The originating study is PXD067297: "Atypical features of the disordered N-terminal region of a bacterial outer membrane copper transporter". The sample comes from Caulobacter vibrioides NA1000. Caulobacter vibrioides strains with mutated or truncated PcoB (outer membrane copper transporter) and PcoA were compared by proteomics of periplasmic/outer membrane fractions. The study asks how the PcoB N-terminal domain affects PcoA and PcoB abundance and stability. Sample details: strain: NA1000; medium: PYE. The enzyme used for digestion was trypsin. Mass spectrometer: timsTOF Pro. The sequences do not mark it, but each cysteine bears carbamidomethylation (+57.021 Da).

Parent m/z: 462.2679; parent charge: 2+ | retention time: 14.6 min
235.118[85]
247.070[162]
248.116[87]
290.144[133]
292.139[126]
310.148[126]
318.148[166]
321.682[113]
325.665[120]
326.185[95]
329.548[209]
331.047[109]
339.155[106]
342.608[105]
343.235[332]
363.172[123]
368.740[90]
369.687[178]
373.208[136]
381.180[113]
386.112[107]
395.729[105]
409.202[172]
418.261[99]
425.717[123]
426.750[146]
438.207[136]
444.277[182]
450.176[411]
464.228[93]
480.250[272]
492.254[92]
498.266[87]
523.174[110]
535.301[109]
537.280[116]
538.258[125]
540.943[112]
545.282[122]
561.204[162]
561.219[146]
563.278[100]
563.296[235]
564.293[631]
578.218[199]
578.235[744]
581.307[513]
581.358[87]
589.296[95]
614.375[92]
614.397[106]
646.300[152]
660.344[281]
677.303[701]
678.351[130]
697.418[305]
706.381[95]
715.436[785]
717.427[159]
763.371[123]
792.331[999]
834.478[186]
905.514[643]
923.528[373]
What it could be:
#1 AHTAVTPVK | 99%
Mods: none
Molecular formula: C41H70N12O12
Calculated mass: 922.5236 Da
Precursor error: -2.6 ppm
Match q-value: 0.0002
Source protein: Threonine synthase (CCNA_03510, A0A0H3CCG0)
Protein's organism: Caulobacter vibrioides
Observed mass: 922.521 Da
Residues whose order the peaks leave open: A4-V5, V8-K9
Ions assigned:
343.24 → y(3)
444.28 → y(4)
614.40 → y(6)
715.44 → y(7)
426.75 → y(8)++
310.15 → b(3)
480.25 → b(5)
581.31 → b(6)
678.35 → b(7)
697.42 → y(7)-H2O
834.48 → y(8)-H2O
292.14 → b(3)-H2O
363.17 → b(4)-H2O
563.30 → b(6)-H2O
660.34 → b(7)-H2O
923.53 → precursor
373.21 → int. TAVT